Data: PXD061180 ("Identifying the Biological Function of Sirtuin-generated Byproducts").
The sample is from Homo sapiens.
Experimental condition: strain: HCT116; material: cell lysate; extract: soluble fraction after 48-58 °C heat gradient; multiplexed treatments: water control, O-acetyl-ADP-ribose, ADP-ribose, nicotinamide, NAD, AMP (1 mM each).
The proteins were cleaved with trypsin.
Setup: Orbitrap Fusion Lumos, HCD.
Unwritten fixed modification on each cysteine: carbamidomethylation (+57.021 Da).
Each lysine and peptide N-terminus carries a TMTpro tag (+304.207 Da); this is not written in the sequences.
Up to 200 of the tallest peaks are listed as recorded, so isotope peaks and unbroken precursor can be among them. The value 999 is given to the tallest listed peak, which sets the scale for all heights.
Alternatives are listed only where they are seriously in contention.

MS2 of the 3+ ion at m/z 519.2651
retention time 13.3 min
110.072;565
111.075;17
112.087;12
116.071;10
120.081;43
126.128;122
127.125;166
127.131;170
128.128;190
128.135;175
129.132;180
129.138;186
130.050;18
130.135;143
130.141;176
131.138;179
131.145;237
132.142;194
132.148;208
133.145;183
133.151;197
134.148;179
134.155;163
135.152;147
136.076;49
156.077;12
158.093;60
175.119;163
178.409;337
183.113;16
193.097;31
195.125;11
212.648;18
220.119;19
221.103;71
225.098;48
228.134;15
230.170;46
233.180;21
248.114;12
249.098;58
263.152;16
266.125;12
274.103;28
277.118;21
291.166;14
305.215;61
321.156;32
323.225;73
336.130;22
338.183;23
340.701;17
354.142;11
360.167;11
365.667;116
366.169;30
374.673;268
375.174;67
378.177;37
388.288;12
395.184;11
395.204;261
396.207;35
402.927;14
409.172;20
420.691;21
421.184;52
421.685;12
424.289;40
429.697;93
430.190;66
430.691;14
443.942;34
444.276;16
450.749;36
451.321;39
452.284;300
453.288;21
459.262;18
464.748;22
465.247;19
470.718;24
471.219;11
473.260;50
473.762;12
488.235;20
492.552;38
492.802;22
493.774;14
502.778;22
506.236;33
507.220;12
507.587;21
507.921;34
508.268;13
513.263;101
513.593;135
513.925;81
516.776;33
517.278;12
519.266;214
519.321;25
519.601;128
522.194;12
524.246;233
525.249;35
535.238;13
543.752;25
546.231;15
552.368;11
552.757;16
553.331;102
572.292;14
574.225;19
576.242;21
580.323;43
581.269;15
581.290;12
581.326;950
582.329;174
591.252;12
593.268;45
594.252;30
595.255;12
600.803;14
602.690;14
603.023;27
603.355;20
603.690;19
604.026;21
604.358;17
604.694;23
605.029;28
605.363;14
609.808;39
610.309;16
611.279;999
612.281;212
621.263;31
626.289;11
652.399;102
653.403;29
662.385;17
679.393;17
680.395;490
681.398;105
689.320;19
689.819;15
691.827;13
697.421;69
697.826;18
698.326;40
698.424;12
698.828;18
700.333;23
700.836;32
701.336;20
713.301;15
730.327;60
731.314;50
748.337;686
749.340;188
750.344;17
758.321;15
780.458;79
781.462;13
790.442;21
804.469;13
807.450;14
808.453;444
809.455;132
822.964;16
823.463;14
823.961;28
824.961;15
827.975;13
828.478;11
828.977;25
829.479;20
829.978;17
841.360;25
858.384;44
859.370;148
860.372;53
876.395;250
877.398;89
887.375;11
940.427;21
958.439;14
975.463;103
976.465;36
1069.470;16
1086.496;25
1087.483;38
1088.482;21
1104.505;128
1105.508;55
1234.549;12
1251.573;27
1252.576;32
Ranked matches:
#1 FEVQHSEGYR, probability 99%
Chemical formula: C63[13C]7H103N17[15N]2O21 | Calculated mass: 1554.7751 Da | Intensity explained: 84% | Cleavages seen: 9 of 9 | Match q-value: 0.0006 | Source protein: Nuclear distribution protein nudE homolog 1 (NDE1, Q9NXR1) | Protein's organism: Homo sapiens
Fragment matches: 110.072 H immonium, 111.075 H immonium+i, 112.087 R-NH3 immonium, 120.081 F immonium, 126.128 reporter ion, 127.125 reporter ion, 127.131 reporter ion, 128.128 reporter ion, 128.135 reporter ion, 129.132 reporter ion, 129.138 reporter ion, 130.135 reporter ion, 130.141 reporter ion, 131.138 reporter ion, 131.145 reporter ion, 132.142 reporter ion, 132.148 reporter ion, 133.145 reporter ion, 133.151 reporter ion, 134.148 reporter ion, 134.155 reporter ion, 135.152 reporter ion, 136.076 Y immonium, 158.093 y1-NH3, 175.119 y1, 225.098 internal HS, 228.134 internal VQ, 266.125 internal QH, 274.103 internal SEG, 305.215 cleaved tag, 321.156 y2-NH3, 336.130 internal HSE-H2O, 338.183 y2, 354.142 internal HSE, 365.667 y6-H2O²⁺, 366.169 y6-H2O²⁺+i, 374.673 y6²⁺, 375.174 y6²⁺+i, 378.177 y3-NH3, 395.204 y3, 396.207 y3+i, 424.289 a1, 429.697 y7-H2O²⁺, 430.190 y7-NH3²⁺, 430.691 y7-NH3²⁺+i, 452.284 b1, 453.288 b1+i, 464.748 b5-NH3²⁺, 465.247 b5-NH3²⁺+i, 473.260 b5²⁺, 473.762 b5²⁺+i, 488.235 y8²⁺, 506.236 y4-H2O, 507.220 y4-NH3, 508.268 b6-NH3²⁺, 513.263 precursor-H2O³⁺, 513.593 precursor-NH3³⁺, 513.925 precursor-NH3³⁺+i, 516.776 b6²⁺, 517.278 b6²⁺+i, 519.266 precursor³⁺, 519.601 precursor³⁺+i, 524.246 y4, 525.249 y4+i, 543.752 y9-H2O²⁺, 552.757 y9²⁺, 553.331 a2, 572.292 b7-H2O²⁺, 581.326 b2, 582.329 b2+i, 593.268 y5-H2O, 594.252 y5-NH3, 595.255 y5-NH3+i, 600.803 b8-H2O²⁺, 609.808 b8²⁺, 610.309 b8²⁺+i, 611.279 y5, 612.281 y5+i, 652.399 a3, 653.403 a3+i, 662.385 b3-H2O, 680.395 b3, 681.398 b3+i, 730.327 y6-H2O, 731.314 y6-NH3, 748.337 y6, 749.340 y6+i, 750.344 y6+2i, 780.458 a4, 781.462 a4+i, 790.442 b4-H2O, 808.453 b4, 809.455 b4+i, 858.384 y7-H2O, 859.370 y7-NH3, 860.372 y7-NH3+i, 876.395 y7, 877.398 y7+i, 958.439 y8-NH3, 975.463 y8, 976.465 y8+i, 1086.496 y9-H2O, 1087.483 y9-NH3, 1088.482 y9-NH3+i, 1104.505 y9, 1105.508 y9+i